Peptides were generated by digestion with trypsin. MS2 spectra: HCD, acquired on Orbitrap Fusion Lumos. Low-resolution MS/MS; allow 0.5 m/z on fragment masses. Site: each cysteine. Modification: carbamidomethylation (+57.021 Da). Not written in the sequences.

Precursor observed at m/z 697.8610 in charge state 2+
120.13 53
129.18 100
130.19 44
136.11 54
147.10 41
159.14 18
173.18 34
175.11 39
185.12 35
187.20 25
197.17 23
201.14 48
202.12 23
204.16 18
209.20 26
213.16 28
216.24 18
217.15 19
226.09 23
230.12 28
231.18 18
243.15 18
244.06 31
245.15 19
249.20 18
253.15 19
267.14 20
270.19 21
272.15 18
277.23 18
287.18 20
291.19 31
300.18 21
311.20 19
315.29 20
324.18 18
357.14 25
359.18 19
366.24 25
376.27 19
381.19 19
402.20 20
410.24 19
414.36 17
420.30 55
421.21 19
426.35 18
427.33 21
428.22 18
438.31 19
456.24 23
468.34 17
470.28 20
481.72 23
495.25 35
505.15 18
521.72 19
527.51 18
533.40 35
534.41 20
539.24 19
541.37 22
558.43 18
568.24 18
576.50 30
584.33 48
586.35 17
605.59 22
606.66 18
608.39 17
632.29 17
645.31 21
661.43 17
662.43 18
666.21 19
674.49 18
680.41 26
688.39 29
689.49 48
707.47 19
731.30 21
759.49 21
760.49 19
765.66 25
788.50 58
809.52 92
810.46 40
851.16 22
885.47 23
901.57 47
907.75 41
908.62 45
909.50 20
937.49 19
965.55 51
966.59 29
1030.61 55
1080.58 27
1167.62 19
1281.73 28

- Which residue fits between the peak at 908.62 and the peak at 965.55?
  Difference 56.93, in line with glycine (G) (residue mass 57.02).

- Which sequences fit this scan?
  ISNDGVLYIEGSK
Probability correct: 99%

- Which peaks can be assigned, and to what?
  129.18 y1-18
136.11 imm(Y)
147.10 y1
173.18 a2
201.14 b2
217.15 y2-17
287.18 a3
291.19 y3
315.29 b3
402.20 a4 or y4-18
420.30 y4
421.21 y4+i
470.28 b5-17
533.40 y5
568.24 b6-18
586.35 b6
809.52 y7
810.46 y7+i
908.62 y8
909.50 y8+i
965.55 y9
966.59 y9+i
1080.58 y10
1281.73 y12